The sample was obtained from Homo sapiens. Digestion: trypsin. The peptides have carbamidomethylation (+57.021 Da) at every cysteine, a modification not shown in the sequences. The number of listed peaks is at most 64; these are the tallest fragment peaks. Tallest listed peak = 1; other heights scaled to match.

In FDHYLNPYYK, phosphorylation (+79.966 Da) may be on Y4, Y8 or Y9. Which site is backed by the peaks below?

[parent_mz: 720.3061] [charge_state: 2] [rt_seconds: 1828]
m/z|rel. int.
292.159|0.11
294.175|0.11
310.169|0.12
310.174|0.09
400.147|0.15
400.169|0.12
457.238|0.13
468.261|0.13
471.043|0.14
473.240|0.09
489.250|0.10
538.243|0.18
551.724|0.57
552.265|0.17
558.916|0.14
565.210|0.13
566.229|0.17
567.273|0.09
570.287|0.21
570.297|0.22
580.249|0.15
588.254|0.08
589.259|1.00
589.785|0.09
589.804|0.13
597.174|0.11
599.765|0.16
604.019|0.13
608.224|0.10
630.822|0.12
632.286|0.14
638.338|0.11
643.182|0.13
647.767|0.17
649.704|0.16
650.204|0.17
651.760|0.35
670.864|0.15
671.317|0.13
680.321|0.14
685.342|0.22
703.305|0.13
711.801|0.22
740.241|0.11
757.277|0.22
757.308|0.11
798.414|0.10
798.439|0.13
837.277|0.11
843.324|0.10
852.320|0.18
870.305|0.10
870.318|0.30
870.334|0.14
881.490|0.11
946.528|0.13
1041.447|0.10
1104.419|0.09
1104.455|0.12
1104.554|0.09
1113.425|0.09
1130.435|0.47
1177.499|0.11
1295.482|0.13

Looking at y4 at 570.297, b4 at 643.182 and b6 at 870.318, the match is with Y4, not with Y8. Judged by y4 at 570.297, b6 at 870.318 and b8 at 1130.435, the fit is to Y4 and not to Y9. Y4 is the site: FDHY(ph)LNPYYK.

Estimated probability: 99%
Peak labels:
ion	m/z
y2	310.174
b3	400.169
y3	473.240
y4	570.297
y8++	589.259
internal HY(ph)LN	608.224
b4	643.182
parent-H3PO4++	671.317
parent-NH3++	711.801
b6-H2O	852.320
b6	870.318
b8-NH3	1113.425
b8	1130.435
y8	1177.499